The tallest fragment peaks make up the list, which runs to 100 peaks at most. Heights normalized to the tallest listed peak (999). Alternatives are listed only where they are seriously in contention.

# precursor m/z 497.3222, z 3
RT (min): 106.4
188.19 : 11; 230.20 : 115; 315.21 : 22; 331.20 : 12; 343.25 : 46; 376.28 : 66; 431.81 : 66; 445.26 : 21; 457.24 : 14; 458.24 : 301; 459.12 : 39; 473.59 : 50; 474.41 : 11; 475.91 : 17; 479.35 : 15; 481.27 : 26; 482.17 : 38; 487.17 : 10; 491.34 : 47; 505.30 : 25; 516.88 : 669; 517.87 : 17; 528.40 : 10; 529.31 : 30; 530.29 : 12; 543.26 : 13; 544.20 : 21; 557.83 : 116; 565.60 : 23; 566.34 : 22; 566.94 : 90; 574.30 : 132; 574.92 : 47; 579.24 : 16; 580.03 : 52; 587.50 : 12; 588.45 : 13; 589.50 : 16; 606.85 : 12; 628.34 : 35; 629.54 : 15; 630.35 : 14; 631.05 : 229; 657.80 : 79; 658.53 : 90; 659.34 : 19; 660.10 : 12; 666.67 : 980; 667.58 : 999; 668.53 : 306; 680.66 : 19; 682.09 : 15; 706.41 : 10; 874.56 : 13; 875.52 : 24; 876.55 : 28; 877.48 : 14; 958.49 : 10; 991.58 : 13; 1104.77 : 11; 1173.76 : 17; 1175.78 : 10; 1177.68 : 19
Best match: [TMT6plex]-LDAVK[TMT6plex]EK[TMT6plex] - 99%
Modified residues: a TMT 6/10/11-plex tag on the N-terminus, a TMT 6/10/11-plex tag on K5 and a TMT 6/10/11-plex tag on K7
Monoisotopic mass: 1488.9484 Da
Explained intensity: 31%
Cleavages seen: 6 of 6
Protein match: Albumin (Alb, P02770)
Position in protein: 206-212
Precursor neutral mass: 1488.945 Da
Annotation: 343.25 is b1 | 376.28 is y1 | 431.81 is y3²⁺ | 458.24 is b2 | 459.12 is b2+i | 481.27 is y4²⁺ | 491.34 is p-H2O³⁺ | 505.30 is y2 | 516.88 is y5²⁺ | 529.31 is b3 | 530.29 is b3+i | 557.83 is b6²⁺ | 574.30 is y6²⁺ | 628.34 is b4 | 629.54 is b4+i

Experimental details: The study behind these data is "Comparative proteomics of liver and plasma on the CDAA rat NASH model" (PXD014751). Sample species: Rattus norvegicus. Recorded for this sample: strain: Han Wistar (RjHan:WI); time: 12 weeks on diet; diet: CDAA and CSAA animals mixed in one TMT plex. For digestion, trypsin was used. Acquisition details: instrument Orbitrap Fusion Lumos, fragmentation CID. Fragment m/z values are accurate only to about 0.5.